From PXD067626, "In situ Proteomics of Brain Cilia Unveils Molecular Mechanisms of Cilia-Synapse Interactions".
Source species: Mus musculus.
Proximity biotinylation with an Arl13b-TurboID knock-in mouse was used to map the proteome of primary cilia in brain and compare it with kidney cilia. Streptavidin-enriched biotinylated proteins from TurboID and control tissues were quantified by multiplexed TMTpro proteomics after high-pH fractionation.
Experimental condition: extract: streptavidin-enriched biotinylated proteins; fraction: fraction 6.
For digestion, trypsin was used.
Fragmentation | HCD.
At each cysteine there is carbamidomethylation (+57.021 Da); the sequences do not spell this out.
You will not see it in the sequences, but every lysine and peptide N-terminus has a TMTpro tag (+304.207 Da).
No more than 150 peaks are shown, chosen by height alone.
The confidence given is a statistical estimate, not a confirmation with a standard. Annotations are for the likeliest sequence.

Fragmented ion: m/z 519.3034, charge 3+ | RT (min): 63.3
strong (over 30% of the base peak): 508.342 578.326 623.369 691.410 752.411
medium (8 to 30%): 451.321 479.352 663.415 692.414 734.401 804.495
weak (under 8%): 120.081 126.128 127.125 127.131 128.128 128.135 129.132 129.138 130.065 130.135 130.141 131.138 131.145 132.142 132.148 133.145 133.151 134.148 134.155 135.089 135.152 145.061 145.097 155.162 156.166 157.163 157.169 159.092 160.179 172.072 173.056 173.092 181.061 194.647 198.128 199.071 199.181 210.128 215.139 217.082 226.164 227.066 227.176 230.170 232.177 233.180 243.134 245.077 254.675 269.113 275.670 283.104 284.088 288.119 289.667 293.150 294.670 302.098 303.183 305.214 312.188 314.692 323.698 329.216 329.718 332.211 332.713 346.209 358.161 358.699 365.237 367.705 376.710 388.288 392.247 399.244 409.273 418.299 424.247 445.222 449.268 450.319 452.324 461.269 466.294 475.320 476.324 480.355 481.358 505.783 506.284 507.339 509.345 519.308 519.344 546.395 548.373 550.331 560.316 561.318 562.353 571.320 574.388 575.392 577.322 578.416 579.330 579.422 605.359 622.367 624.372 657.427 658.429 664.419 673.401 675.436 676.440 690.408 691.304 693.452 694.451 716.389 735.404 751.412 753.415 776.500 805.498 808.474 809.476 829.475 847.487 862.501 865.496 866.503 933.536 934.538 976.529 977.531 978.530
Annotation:
451.321 y1 +K
226.164 y1++
508.342 y2 +G
254.675 y2++
623.369 y3 +D
312.188 y3++
752.411 y4 +E
376.710 y4++
865.496 y5 +I
392.247 b1 +S
578.326 b2 +W
691.410 b3 +L
804.495 b4 +I
933.536 b5 +E
605.359 y3-H2O
303.183 y3-H2O++
734.401 y4-H2O
367.705 y4-H2O++
847.487 y5-H2O
424.247 y5-H2O++
560.316 b2-H2O
673.401 b3-H2O
550.331 a2
663.415 a3
776.500 a4
519.308 p+++
145.061 DG-CO internal
173.056 DG internal
199.181 LI-CO internal
215.139 IE-CO internal
217.082 ED-CO internal
227.066 ED-H2O internal
227.176 LI internal
243.134 IE internal
245.077 ED internal
284.088 EDG-H2O internal
302.098 EDG internal
358.161 IED internal
159.092 W immonium
305.214 intact tag
126.128 reporter
127.125 reporter
127.131 reporter
128.128 reporter
128.135 reporter
129.132 reporter
129.138 reporter
130.135 reporter
130.141 reporter
131.138 reporter
131.145 reporter
132.142 reporter
132.148 reporter
133.145 reporter
133.151 reporter
134.148 reporter
134.155 reporter
135.152 reporter
452.324 y1 M+1
509.345 y2 M+1
561.318 b2-H2O M+1
579.330 b2 M+1
624.372 y3 M+1
664.419 a3 M+1
692.414 b3 M+1
735.404 y4-H2O M+1
753.415 y4 M+1
805.498 b4 M+1
866.503 y5 M+1
934.538 b5 M+1
Peptide: SWLIEDGK
Conf.: 99%
Formula: C59[13C]14H116N12[15N]4O20
Theoretical neutral mass: 1554.8903 Da
Share of listed intensity explained: 80%
Bond coverage: 7 of 7
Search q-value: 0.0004
Organism: Mus musculus
Cleavage: one end was not made by the enzyme